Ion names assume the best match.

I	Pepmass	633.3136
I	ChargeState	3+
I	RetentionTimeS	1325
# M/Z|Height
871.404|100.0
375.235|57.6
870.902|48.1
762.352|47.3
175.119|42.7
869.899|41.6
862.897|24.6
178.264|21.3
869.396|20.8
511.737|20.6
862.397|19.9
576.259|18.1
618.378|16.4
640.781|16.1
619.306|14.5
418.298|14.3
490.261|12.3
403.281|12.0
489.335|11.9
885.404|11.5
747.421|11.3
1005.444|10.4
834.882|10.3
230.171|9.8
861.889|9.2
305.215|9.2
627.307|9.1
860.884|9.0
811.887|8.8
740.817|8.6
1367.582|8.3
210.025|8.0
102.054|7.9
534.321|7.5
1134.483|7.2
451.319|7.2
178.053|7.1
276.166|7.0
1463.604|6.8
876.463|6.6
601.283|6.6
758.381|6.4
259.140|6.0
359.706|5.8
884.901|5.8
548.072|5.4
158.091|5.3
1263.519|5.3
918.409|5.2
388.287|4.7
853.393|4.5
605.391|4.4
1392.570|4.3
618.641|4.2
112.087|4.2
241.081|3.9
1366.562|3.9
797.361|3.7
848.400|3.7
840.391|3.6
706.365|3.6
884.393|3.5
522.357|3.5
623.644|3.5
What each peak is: 175.119 y1 | 276.166 y2 | 375.235 y3 | 490.261 y4 | 619.306 y5 | 511.737 y8++ | 576.259 y9++ | 640.781 y10++ | 740.817 y12++ | 418.298 b1 | 489.335 b2 | 618.378 b3 | 747.421 b4 | 876.463 b5 | 762.352 b10++ | 811.887 b11++ | 158.091 y1-NH3 | 259.140 y2-NH3 | 758.381 y6-NH3 | 918.409 y7-NH3 | 1005.444 y8-NH3 | 1134.483 y9-NH3 | 1263.519 y10-NH3 | 1392.570 y11-NH3 | 1463.604 y12-NH3 | 627.307 precursor-H2O+++ | 102.054 immonium E | 112.087 immonium R-NH3 | 305.215 whole tag
Putative peptide: [TMTpro]-LAEEESC[Carbamidomethyl]REDVTR
ID confidence: firm
Modifications: a TMTpro tag on the N-terminus and carbamidomethylation on C7
Chemical formula: C70[13C]7H129N21[15N]2O30S
Error: +0.9 ppm
Explained intensity: 47%
Cleavages seen: 10 of 12
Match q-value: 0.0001
Taxon: Mus musculus
Residues the ladder does not order: S6-R8

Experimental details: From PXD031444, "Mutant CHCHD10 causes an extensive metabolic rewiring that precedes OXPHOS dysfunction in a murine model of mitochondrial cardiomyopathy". Biological source: Mus musculus. The sample: material: heart. The protein sample was treated with trypsin for digestion. Note that the data were acquired on Orbitrap Fusion Lumos with HCD fragmentation.